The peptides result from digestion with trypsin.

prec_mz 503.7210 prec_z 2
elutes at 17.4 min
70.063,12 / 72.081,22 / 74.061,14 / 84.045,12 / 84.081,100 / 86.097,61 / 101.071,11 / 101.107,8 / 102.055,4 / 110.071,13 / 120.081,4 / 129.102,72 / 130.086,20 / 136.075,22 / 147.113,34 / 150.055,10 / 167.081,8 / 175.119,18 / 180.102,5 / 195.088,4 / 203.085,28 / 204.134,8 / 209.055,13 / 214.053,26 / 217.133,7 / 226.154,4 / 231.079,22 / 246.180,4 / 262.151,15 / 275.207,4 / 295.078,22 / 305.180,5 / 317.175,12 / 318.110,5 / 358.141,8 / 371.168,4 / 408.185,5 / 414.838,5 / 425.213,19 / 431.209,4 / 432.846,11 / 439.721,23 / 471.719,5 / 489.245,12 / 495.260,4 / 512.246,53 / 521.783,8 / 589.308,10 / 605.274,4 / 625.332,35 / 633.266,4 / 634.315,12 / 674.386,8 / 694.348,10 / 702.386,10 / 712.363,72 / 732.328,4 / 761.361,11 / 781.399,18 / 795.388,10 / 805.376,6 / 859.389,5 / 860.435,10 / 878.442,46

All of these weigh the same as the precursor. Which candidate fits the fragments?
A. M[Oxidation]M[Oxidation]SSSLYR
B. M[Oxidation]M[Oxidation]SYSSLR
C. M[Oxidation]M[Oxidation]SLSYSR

Answer C: M[Oxidation]M[Oxidation]SLSYSR.

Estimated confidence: 99%
Peaks accounted for: 712.363 -> y6, 86.097 -> immonium L/I, 512.246 -> y4, 625.332 -> y5, 136.075 -> immonium Y, 231.079 -> b2-CH4SO, 295.078 -> b2, 425.213 -> y3, 175.119 -> y1, 262.151 -> y2, 694.348 -> y6-H2O, 471.719 -> prec-CH4SO^2, 318.110 -> b3-CH4SO, 408.185 -> y3-NH3